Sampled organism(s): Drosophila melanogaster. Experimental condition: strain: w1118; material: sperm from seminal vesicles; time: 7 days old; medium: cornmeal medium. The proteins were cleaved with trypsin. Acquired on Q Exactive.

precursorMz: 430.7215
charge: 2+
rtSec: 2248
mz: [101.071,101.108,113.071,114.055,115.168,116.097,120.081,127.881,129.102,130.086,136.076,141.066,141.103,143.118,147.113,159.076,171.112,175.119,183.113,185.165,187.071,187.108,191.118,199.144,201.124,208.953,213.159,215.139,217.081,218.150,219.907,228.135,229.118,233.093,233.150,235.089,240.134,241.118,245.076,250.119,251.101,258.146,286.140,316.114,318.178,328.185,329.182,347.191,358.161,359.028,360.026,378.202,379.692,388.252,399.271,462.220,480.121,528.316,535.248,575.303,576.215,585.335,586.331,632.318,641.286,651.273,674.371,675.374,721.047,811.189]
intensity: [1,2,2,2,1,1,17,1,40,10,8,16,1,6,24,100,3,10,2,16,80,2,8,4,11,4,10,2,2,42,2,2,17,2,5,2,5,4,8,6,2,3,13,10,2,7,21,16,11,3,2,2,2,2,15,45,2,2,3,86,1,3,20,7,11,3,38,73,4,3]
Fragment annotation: 147.113: y1 | 218.150: y2 | 347.191: y3 | 462.220: y4 | 575.303: y5 | 674.371: y6 | 187.071: b2 | 286.140: b3 | 129.102: y1-18 | 130.086: y1-17 | 201.124: y2-17 | 329.182: y3-18 | 159.076: a2 | 258.146: a3 | 143.118: internal-AV-28 | 171.112: internal-AV | 185.165: internal-VL-28 | 213.159: internal-VL | 217.081: internal-DE-28 | 229.118: internal-LD | 245.076: internal-DE | 316.114: internal-DEA | 328.185: internal-VLD | 358.161: internal-LDE | 101.108: imm(K)
Proposed peptide: DAVLDEAK
Certainty: 0.99
Close rivals: none
Modified residues: none
Molecular formula: C36H61N9O15
Theoretical neutral mass: 859.4287 Da
Cleavages seen: 6 of 7
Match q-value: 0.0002
Protein: Male fertility factor kl3 (kl-3, A8Y5B7)
Taxon: Drosophila melanogaster
Precursor neutral mass: 859.428 Da